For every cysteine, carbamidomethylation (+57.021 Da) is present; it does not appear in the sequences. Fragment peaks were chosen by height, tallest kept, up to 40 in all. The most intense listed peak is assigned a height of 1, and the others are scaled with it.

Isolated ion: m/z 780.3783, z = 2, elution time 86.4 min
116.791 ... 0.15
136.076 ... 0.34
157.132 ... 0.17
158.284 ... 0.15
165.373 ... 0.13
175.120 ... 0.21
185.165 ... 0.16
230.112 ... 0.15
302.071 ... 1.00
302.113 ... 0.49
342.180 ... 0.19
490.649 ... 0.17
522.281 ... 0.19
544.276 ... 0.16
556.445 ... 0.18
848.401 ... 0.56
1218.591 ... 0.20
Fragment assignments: 175.12 = y1 +R, 522.28 = y4 +LM[Oxidation]S, 848.40 = y6 +YY, 1218.59 = y9 +EQL, 342.18 = b3 +VNQ, 136.08 = immonium Y
Sequence: VNQEQLYYLM[Oxidation]SR
ID confidence: fairly confident, 90%
Modified residues: oxidation on M10
Elemental formula: C68H106N18O22S
Calculated monoisotopic mass: 1558.7450 Da
Explained intensity: 37%
Backbone bonds with an ion: 4 of 11
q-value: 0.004
Residues the ladder does not order: V1-Q3, E4-L6, L9-S11

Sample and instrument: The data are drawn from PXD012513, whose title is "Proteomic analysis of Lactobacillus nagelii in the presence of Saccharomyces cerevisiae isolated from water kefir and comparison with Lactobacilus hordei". Sample details: organism: Liquorilactobacillus hordei; strain: TMW 1.1822; material: whole culture cells; treatment: none (single culture); time: 10 hour; medium: water kefir medium. The proteins underwent trypsin digestion. Measured on Q Exactive HF (HCD).